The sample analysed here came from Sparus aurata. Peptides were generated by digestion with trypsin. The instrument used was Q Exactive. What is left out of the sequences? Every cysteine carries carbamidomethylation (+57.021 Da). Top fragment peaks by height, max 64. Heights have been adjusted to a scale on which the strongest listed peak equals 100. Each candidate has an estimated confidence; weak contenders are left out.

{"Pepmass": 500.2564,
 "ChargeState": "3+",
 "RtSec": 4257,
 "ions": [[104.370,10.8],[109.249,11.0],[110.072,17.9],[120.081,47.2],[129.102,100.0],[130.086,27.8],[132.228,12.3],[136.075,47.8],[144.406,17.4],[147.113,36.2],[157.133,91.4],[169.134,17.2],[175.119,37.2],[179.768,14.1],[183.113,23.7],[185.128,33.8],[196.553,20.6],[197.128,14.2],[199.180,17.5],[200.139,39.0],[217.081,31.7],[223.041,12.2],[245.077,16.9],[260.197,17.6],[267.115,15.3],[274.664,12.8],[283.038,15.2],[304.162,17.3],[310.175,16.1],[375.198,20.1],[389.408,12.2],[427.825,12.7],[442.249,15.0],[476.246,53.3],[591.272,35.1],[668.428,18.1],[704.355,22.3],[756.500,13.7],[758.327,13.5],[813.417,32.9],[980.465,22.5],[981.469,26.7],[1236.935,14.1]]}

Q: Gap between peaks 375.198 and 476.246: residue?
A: The gap is 101.048, which matches threonine (T), residue mass 101.048.

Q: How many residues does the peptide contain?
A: The peptide has 12 residues.

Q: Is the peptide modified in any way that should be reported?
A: None.

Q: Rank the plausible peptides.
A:
#1 NLYKFELDTAER [confident]

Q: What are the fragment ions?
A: immonium F (120.081), immonium Y (136.075), y(1) (175.119), a(2) (200.139), y(2) (304.162), y(3) (375.198), y(4) (476.246), y(5) (591.272), y(6) (704.355), y(8) (980.465), y(8) 13C (981.469)

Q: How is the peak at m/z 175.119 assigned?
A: The signal at m/z 175.119 is annotated y(1): the last residue (R), charge 1+.

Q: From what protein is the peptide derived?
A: Dolichyl-diphosphooligosaccharide--protein glycosyltransferase subunit 2 (RPN2, A0A671Z421), residues 457 to 468.

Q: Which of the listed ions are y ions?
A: y1, y2, y3, y4, y5, y6 and y8.